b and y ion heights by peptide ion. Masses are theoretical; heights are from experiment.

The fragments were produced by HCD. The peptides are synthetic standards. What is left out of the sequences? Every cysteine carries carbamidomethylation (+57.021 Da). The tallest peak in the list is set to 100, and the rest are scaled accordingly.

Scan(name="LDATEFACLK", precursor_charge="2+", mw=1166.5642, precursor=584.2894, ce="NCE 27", mz=[147.113,229.118,260.197,300.155,401.203,420.228,434.715,470.234,491.265,530.246,638.333,767.376,868.423,939.460,1054.487], I=[3,66,3,19,6,12,2,2,21,2,44,52,47,100,46], label=["y1","b2","y2","b3","b4","y3","y7(2+)","y8(2+)","y4","b5","y5","y6","y7","y8","y9"])

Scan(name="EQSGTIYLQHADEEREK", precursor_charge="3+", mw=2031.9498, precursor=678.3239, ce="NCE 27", mz=[147.113,258.108,432.257,507.236,561.299,571.265,627.807,672.315,690.342,709.339,765.881,805.369,816.405,844.916,876.406,879.408,888.432,943.929,1013.465,1141.523,1254.607,1417.671], I=[6,11,2,12,5,7,25,11,7,89,53,6,21,39,9,18,100,3,16,8,2,2], label=["y1","b2","y3","y8(2+)","y4","y9(2+)","y10(2+)","b12(2+)","y5","y11(2+)","y12(2+)","y6","y13(2+)","y14(2+)","y7","b15(2+)","y15(2+)","b16(2+)","y8","y9","y10","y11"])

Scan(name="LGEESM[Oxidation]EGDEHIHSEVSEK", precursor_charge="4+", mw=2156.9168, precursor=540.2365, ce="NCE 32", mz=[147.113,171.113,276.155,300.155,355.849,363.187,398.863,408.198,429.198,437.205,456.213,462.256,464.740,499.227,516.230,533.270,548.239,577.249,591.298,597.791,599.253,620.263,655.305,663.265,678.330,682.285,683.815,748.337,792.308,815.389,821.854,848.841,865.370,928.473,929.892,1065.532,1343.542,1366.623], I=[19,33,5,10,2,20,2,15,7,4,6,15,7,4,8,17,8,16,7,29,6,2,26,7,26,10,100,79,4,39,22,1,44,13,21,4,1,2], label=["y1","b2","y2","b3","y9(3+)","y3","y10(3+)","y7(2+)","b4","y11(3+)","y12(3+)","y4","y8(2+)","y13(3+)","b5","y9(2+)","y14(3+)","y15(3+)","y5","y10(2+)","b16(3+)","y16(3+)","y11(2+)","b6","y6","y18(3+)","y12(2+)","y13(2+)","b7","y7","y14(2+)","b15(2+)","y15(2+)","y8","y16(2+)","y9","b12","y12"])

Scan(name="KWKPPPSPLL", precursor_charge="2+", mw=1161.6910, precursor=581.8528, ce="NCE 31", mz=[132.102,245.186,315.182,319.195,342.239,411.237,429.271,443.277,459.763,516.305,526.324,540.329,623.376,637.382,720.429,821.467,848.524,1031.604,1034.603], I=[5,9,29,5,48,12,5,21,33,26,11,8,38,6,100,51,25,6,16], label=["y1","y2","b2","b5(2+)","y3","b7(2+)","y4","b3","b8(2+)","b9(2+)","y5","b4","y6","b5","y7","b7","y8","b9","y9"])

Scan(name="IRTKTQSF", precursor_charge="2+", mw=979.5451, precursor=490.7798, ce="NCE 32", mz=[166.086,253.118,270.192,364.724,371.240,408.240,499.335,600.383,728.441,867.468], I=[81,100,17,20,13,59,43,15,77,15], label=["y1","y2","b2","b6(2+)","b3","b7(2+)","b4","b5","b6","y7"])

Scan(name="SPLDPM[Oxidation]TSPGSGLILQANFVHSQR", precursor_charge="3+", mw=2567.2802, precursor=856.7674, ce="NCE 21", mz=[413.203,862.466,1078.549,1136.063], I=[71,29,100,14], label=["b4","y16(2+)","y20(2+)","y21(2+)"])